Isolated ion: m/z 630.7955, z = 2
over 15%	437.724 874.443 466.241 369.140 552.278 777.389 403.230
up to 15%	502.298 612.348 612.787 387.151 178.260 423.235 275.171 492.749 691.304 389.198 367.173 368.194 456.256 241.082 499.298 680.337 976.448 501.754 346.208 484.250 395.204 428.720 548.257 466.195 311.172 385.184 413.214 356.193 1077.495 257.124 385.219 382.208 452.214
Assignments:
423.235,y3
552.278,y4
680.337,y6
777.389,y7
389.198,y7++
874.443,y8
437.724,y8++
501.754,y9++
387.151,b3
548.257,b10++
428.720,y8-H2O++
492.749,y9-H2O++
241.082,b2-H2O
369.140,b3-H2O
466.195,b4-H2O
691.304,b7-H2O
976.448,b9-H2O
1077.495,b10-H2O
452.214,int. EQPP
Candidate peptides:
1. EEQPPGAERTF (very high)
Monoisotopic mass: 1259.5782 Da | Error: -1.4 ppm | Share of listed intensity explained: 67% | From protein: Periaxin (PRX, Q9BXM0) | Residues: 1262-1272 | Taxon: Homo sapiens | Measured neutral mass: 1259.576 Da

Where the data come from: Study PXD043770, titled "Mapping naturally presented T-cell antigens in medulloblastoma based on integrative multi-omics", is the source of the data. In terms of species, the sample is from Homo sapiens. Recorded for this sample: material: brain tumor tissue; clinical group: medulloblastoma; extract: HLA class I immunoprecipitation (W6/32). Note that the peptides were measured with no protease digestion. Mass spectrometer: Orbitrap Fusion Lumos. Fragmentation method: CID.